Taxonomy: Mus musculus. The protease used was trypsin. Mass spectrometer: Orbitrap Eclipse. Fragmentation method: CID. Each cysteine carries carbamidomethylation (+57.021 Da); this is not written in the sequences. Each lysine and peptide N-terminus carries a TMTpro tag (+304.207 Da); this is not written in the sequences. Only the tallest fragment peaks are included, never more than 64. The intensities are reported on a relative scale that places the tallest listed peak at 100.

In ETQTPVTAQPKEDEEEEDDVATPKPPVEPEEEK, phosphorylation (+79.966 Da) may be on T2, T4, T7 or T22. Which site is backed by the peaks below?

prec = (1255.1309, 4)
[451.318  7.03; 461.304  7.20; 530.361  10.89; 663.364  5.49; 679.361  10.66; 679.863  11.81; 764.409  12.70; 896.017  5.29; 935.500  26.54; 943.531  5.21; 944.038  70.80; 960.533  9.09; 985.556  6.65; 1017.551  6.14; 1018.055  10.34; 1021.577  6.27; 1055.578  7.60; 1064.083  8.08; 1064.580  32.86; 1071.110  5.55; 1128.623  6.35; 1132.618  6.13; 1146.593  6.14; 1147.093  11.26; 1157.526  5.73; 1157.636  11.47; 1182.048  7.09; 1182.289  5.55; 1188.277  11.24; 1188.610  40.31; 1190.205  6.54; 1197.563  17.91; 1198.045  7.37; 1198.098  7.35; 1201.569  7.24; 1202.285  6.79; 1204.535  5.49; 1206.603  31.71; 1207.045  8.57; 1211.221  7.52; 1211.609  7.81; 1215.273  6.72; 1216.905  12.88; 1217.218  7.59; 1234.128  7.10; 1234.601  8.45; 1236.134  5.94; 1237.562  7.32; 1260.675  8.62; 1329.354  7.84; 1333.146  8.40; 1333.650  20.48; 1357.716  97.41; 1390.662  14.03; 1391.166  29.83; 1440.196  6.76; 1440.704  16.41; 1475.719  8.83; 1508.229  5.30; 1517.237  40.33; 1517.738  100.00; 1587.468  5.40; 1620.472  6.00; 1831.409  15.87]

When tested against b(18)^2 at 1333.146, b(19)^2 at 1390.662 and b(21)^2 at 1475.719, the placement at T22 holds and the placement at T7 does not. With the modification on T22 there is a fit to b(4) at 764.409, b(6) at 960.533 and b(19)^2 at 1390.662; with it on T4 there is not. There is a fit between b(4) at 764.409, b(6) at 960.533 and b(19)^2 at 1390.662 and T22, and none between b(4) at 764.409, b(6) at 960.533 and b(19)^2 at 1390.662 and T2. The modification is on T22: ETQTPVTAQPKEDEEEEDDVAT[Phospho]PKPPVEPEEEK.

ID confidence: confident, 99%
Peaks accounted for: y(1) 451.318, b(3) 663.364, y(9)^2 679.361, y(9)^2 iso1 679.863, b(4) 764.409, y(5) 935.500, y(11)^2 944.038, b(6) 960.533, y(12)-H3PO4^2 985.556, b(13)^2 1017.551, b(13)^2 iso1 1018.055, b(8) 1132.618, b(15)^2 1146.593, b(15)^2 iso1 1147.093, b(9) 1260.675, b(18)^2 1333.146, b(18)^2 iso1 1333.650, b(10) 1357.716, b(19)^2 1390.662, b(19)^2 iso1 1391.166, b(20)^2 1440.196, b(20)^2 iso1 1440.704, b(21)^2 1475.719, b(22)-H3PO4^2 1517.237, b(22)-H3PO4^2 iso1 1517.738